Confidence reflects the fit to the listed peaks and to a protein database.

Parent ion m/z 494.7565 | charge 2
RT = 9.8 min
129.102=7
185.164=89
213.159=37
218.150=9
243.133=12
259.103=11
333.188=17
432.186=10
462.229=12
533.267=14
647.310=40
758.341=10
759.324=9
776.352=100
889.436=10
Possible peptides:
#1 VIENAEGTR (0.99)
PTMs: none
Chemical formula: C40H69N13O16
Mass error: -0.1 ppm
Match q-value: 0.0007
Observed mass: 987.498 Da
Fragment matches: 776.352 y7 | 185.164 a2 | 647.310 y6 | 213.159 b2 | 333.188 y3 | 533.267 y5 | 243.133 int. IE | 462.229 y4 | 889.436 y8 | 758.341 y7-H2O | 759.324 y7-NH3

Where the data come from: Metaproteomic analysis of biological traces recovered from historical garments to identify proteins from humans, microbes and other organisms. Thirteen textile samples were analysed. Recorded for this sample: material: biological traces on historical clothing; extract: SDS-PAGE single band, trypsin digest. Peptides were produced with trypsin as the protease. What were the spectra measured on? Orbitrap Astral.